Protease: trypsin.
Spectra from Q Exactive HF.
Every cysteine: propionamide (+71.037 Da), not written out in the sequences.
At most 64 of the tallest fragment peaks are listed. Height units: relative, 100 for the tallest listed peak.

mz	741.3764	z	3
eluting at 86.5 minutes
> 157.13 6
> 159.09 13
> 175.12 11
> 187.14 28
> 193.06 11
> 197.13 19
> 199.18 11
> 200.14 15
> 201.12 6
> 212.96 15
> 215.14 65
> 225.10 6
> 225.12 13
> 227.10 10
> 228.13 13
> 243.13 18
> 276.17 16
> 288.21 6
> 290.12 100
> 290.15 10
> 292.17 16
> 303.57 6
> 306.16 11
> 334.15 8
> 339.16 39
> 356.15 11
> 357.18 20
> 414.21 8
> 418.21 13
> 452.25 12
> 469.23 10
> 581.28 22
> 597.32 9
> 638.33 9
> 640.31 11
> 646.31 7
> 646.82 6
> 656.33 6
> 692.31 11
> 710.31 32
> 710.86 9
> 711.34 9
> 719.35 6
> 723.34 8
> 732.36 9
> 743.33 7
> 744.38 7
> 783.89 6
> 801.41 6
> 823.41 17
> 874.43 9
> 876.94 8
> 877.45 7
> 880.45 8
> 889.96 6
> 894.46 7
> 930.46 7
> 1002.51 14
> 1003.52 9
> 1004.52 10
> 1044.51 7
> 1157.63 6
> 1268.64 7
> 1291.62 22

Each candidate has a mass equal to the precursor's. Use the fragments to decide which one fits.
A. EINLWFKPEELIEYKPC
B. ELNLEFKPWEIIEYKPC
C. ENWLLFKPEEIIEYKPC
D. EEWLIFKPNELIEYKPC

The peptide is EINLWFKPEELIEYKPC (A). The b and y ions that match come to 13 for A, 9 for B, 10 for C and 6 for D.

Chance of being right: 0.99
Identified fragments: 159.09 is imm(W); 193.06 is y1; 200.14 is internal IN-CO; 215.14 is a2; 225.12 is b2-H2O; 227.10 is internal PE; 228.13 is internal IN; 243.13 is b2; 276.17 is internal FK; 290.12 is y2; 292.17 is internal YK; 306.16 is internal WF-CO; 334.15 is internal WF; 339.16 is b3-H2O; 356.15 is internal PEE; 357.18 is b3; 414.21 is internal NLW; 418.21 is y3; 452.25 is b4-H2O; 469.23 is internal PEEL; 581.28 is y4; 638.33 is b5-H2O; 646.31 is y10++; 656.33 is b5; 692.31 is y5-H2O; 710.31 is y5; 783.89 is y12++; 823.41 is y6; 876.94 is y13++; 894.46 is b14-NH3++; 1268.64 is b10-H2O; 1291.62 is y10